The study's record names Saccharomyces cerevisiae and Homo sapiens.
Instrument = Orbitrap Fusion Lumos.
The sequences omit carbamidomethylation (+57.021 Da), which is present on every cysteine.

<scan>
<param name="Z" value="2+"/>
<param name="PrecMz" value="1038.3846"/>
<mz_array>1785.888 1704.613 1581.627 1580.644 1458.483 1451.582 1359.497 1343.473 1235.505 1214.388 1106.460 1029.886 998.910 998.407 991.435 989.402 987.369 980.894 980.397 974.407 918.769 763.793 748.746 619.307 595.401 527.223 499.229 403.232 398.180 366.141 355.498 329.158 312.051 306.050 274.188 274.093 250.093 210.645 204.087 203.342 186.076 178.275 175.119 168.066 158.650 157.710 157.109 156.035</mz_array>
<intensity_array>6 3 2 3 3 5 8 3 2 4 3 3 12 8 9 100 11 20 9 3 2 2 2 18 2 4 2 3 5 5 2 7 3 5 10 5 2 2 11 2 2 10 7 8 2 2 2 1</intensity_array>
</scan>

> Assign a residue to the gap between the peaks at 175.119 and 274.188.
Between the peaks lies a gap of 99.069, matching valine (V), for which the residue mass is 99.068.

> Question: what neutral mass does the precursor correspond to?
Result 2074.755 Da; calc: (m/z − 1.00728) × 2.

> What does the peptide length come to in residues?
Residue count: 17.

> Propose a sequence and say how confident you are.
RGDS(ph)ESEEDEQDSEEVR
Estimated probability: 99%

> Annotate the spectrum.
157.109	y(1)-H2O
175.119	y(1)
274.188	y(2)
329.158	b(3)
398.180	b(4)-H3PO4
403.232	y(3)
527.223	b(5)-H3PO4
619.307	y(5)
974.407	y(8)-NH3
987.369	b(9)-H3PO4
989.402	prec-H3PO4²⁺
991.435	y(8)
1029.886	prec-NH3²⁺
1106.460	y(9)
1214.388	b(10)
1235.505	y(10)
1359.497	b(12)-H3PO4
1451.582	y(12)
1704.613	b(15)-H3PO4

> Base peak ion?
Ion: prec-H3PO4²⁺. m/z: 989.402. Corresponds to the whole peptide after loss of phosphoric acid.

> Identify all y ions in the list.
y1, y2, y3, y5, y8, y9, y10 and y12.

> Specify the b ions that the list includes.
b3 and b10.

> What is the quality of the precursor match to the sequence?
Since the calculated m/z is 1038.3873, the error works out to -2.6 ppm.